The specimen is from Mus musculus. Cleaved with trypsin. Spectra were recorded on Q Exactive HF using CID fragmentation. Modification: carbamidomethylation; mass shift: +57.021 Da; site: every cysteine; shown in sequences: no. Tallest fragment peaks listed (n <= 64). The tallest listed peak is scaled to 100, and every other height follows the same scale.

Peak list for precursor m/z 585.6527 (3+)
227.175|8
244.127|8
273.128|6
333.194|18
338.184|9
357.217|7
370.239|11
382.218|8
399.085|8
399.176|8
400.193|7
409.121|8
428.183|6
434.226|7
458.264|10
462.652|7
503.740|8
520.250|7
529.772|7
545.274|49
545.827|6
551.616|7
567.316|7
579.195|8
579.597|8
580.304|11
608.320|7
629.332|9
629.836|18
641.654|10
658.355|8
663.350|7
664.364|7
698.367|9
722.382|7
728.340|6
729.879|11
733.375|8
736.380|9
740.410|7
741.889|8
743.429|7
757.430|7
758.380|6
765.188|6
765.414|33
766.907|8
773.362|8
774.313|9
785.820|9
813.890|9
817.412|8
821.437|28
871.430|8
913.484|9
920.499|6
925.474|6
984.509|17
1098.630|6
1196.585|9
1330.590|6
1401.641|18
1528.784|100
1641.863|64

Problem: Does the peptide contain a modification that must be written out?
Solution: No, nothing to report.

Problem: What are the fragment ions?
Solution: b2 at 227.18, y2 at 333.19, internal VTH at 338.18, y4 at 545.27, y10(2+) at 629.33, y5 at 658.36, y6-NH3 at 740.41, y6 at 757.43, y14(2+) at 821.44, y7 at 920.50, y13 at 1528.78, y14 at 1641.86

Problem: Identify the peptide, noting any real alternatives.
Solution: LLAAEVTHYVIPDWK (near certain, 99%)

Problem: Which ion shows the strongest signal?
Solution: That peak, m/z 1528.784, is y13: the last 13 residues (AAEVTHYVIPDWK), charge 1+.

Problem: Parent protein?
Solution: DIS3-like exonuclease 1 (Dis3l, Q8C0S1), residues 50 to 64.

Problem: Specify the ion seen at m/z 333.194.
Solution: m/z 333.194 is due to y2, that is, the last 2 residues (WK), charge 1+.